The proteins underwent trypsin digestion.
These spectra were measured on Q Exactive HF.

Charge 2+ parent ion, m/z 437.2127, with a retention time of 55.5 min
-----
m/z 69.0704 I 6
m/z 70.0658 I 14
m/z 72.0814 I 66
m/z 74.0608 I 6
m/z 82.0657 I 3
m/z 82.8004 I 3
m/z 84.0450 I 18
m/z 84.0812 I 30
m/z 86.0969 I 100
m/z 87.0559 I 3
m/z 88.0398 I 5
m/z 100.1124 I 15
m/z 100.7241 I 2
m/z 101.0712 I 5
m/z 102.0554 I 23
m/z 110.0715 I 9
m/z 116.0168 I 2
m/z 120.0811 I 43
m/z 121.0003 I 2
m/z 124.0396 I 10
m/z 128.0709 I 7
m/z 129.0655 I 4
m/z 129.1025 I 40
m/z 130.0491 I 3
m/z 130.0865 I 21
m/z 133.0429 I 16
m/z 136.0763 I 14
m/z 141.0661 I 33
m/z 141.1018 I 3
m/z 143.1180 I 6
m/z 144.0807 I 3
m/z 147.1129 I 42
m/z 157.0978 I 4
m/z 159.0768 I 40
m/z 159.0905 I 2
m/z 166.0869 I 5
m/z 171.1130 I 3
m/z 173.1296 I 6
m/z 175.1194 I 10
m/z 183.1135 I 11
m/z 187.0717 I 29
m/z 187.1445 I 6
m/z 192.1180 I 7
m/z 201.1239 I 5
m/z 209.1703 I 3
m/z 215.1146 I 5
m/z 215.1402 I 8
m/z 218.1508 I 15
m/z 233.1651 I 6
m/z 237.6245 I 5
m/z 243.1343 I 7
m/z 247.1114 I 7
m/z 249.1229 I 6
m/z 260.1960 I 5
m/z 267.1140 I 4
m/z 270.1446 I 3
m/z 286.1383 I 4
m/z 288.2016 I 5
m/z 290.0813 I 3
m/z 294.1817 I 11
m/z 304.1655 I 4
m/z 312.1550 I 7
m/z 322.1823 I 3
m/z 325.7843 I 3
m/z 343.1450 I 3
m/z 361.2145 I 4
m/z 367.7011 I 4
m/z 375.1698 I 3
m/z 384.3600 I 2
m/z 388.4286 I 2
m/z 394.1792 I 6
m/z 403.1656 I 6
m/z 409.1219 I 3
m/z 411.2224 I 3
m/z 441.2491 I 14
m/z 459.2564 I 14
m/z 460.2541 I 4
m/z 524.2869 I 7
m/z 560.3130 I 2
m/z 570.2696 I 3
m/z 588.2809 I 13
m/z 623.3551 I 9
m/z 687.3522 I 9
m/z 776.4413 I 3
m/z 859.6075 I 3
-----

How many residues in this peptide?
Residue count: 7.

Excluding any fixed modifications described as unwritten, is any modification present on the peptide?
Yes. What should be reported: oxidation on M4.

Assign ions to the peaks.
72.0814 = V immonium, 120.0811 = F immonium, 147.1129 = y1, 159.0768 = a2, 129.1025 = y1-H2O, 84.0812 = K-NH3 immonium, 187.0717 = b2, 102.0554 = E immonium, 130.0865 = y1-NH3, 84.0450 = E-H2O immonium, 441.2491 = y3, 588.2809 = y4, 294.1817 = y2, 623.3551 = y5-CH4SO, 687.3522 = y5, 524.2869 = y4-CH4SO, 394.1792 = VM(+15.99)F internal, 286.1383 = b3, 570.2696 = y4-H2O

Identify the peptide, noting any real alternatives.
GEVM(+15.99)FFK
Match probability: 99%